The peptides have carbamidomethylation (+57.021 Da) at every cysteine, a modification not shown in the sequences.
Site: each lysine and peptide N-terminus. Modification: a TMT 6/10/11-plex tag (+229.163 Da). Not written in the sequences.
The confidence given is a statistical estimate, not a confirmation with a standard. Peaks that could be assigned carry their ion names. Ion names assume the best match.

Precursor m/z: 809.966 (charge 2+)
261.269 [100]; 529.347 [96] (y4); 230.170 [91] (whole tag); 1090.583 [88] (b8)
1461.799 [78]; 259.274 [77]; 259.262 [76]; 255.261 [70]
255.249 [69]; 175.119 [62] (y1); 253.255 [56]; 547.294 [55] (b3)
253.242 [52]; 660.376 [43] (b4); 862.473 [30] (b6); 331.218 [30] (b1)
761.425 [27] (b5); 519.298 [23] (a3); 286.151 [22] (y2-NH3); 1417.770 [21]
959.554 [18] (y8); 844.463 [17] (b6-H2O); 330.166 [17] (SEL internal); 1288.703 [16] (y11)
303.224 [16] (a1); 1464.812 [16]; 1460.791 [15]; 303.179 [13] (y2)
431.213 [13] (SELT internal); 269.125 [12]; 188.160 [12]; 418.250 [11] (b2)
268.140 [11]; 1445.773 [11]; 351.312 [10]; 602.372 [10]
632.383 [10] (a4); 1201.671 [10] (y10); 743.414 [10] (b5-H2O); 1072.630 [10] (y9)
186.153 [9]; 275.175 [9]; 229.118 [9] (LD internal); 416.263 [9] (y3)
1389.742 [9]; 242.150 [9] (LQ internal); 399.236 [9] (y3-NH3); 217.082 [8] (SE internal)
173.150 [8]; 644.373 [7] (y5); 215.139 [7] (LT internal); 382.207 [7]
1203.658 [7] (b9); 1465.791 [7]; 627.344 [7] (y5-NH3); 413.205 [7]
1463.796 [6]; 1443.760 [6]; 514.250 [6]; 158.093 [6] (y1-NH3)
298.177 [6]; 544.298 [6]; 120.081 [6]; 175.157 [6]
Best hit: TSELTTLDILQR, very high, 99%
Elemental formula: C67[13C]4H124N17[15N]O24; Explained intensity: 50%; Cleavages seen: 11 of 11; Observed mass: 1617.917 Da

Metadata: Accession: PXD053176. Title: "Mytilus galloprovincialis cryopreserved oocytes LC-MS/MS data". The sample originates from Mytilus galloprovincialis. Recorded for this sample: material: oocytes; multiplexed conditions: seawater control, DMSO 1.5 M, ethylene glycol 1.5 M, each cryoprotectant with flash freezing or monitored slow freezing; fraction: 4. The peptides result from digestion with trypsin. The experiment used LTQ Orbitrap Elite as its mass spectrometer.